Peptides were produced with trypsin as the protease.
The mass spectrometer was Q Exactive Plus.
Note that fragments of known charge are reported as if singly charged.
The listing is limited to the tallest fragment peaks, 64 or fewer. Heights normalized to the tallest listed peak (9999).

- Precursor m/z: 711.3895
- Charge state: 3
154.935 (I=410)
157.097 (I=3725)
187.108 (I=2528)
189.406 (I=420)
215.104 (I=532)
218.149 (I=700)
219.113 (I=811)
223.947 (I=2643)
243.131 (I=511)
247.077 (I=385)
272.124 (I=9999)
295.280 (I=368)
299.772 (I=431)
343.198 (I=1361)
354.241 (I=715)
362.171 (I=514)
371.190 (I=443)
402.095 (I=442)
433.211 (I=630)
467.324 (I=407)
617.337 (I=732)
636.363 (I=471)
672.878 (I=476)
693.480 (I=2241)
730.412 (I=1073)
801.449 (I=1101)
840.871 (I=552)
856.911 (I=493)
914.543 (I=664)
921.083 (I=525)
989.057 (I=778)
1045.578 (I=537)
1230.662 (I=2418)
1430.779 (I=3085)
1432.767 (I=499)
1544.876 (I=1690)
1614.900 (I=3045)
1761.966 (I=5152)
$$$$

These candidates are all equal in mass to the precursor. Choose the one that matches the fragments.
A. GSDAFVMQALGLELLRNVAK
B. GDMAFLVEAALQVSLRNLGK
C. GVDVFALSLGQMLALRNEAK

C.

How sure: secure
Annotation: b3 at 272.124 | y16 at 1761.966 | b2 at 157.097 | y13 at 1430.779 | y15 at 1614.900 | int. VD-CO at 187.108 | y11 at 1230.662 | a4 at 343.198 | y7 at 801.449 | y6 at 730.412 | int. FA at 219.113 | y5 at 617.337 | y2 at 218.149 | y8 at 914.543 | int. DVFA at 433.211 | y9 at 1045.578 | int. VD at 215.104 | int. DVF at 362.171 | b4 at 371.190